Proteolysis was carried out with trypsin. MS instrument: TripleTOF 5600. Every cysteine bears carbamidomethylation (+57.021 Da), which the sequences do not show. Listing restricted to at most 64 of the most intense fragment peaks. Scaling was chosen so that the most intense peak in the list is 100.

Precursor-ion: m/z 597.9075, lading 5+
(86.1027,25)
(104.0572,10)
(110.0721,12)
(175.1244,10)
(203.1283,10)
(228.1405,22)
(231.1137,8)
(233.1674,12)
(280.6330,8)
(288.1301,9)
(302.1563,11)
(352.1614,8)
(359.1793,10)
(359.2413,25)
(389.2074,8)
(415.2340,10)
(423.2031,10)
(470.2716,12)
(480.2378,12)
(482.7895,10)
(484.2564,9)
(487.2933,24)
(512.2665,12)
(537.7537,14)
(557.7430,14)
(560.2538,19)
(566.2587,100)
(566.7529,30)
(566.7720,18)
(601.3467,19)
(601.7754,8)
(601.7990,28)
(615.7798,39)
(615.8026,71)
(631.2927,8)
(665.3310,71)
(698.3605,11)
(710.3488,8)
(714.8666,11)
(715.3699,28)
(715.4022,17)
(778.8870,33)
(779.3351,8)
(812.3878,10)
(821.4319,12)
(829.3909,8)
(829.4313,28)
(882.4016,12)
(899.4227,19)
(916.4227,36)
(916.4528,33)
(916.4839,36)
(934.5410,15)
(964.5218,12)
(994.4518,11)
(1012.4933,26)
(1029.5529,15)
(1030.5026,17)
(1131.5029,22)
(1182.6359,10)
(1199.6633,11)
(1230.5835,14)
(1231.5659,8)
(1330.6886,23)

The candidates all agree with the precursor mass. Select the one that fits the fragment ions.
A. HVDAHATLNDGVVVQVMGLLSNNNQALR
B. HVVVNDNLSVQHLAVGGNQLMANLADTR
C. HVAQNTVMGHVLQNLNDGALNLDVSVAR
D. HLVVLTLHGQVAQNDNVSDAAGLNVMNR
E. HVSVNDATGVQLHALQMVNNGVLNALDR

(A)
Counting the matched b and y ions gives 23 for A, 0 for B, 1 for C, 0 for D and 2 for E.

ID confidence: 99%
Explained peaks:
mz,ion
566.26,b(11) 2+
665.33,b(13) 2+
615.80,b(12) 2+
916.45,y(8)
778.89,b(15) 2+
829.43,y(7)
715.37,y(13) 2+
359.24,y(3)
487.29,y(4)
1330.69,y(12)
1131.50,b(11)
601.35,y(5)
899.42,y(8)-NH3
560.25,b(5)
1029.55,y(9)
557.74,b(11)-NH3 2+
537.75,b(10) 2+
1230.58,b(12)
110.07,imm. H
480.24,b(9) 2+
470.27,y(4)-NH3
698.36,y(6)-NH3
714.87,b(14) 2+
1199.66,y(11)
812.39,y(7)-NH3
423.20,b(4)
1182.64,y(11)-NH3
415.23,internal-MGLL
280.63,b(5) 2+
352.16,b(3)
631.29,b(6)